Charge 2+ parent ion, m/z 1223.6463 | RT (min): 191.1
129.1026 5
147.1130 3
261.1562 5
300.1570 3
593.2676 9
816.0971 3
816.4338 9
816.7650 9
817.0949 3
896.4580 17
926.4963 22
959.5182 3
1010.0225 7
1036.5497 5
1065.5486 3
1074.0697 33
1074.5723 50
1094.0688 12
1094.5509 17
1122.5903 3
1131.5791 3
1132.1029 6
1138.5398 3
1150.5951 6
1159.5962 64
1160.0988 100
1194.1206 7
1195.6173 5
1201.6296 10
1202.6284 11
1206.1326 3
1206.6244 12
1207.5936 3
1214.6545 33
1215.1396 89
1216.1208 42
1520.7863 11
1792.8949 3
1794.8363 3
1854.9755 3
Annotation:
ion	m/z
y1	147.1130
y3	261.1562
y6	593.2676
y11	1138.5398
y14	1520.7863
y16(2+)	896.4580
y19(2+)	1074.0697
y20(2+)	1131.5791
b3	300.1570
b8	926.4963
b18(2+)	1036.5497
b21(2+)	1150.5951
y1-H2O	129.1026
y20-H2O(2+)	1122.5903
p-H2O(2+)	1214.6545
p-NH3(2+)	1215.1396
y19(2+) 13C	1074.5723
Putative peptide: LADLIERDRLLLATMESMNGGK
Match probability: 90%
Other possibilities: -
Modified residues: none; Chemical formula: C103H180N30O34S2; Explained intensity: 47%; Bond coverage: 9 of 21; Residues whose order the peaks leave open: L1-A2, L4-E6, R7-D8, R9-L11, L12-E16, S17-M18

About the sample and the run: Biological source: Homo sapiens. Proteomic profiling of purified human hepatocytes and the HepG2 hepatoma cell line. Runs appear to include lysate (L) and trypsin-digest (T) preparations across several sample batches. Digest: trypsin. How were the ions fragmented? By HCD.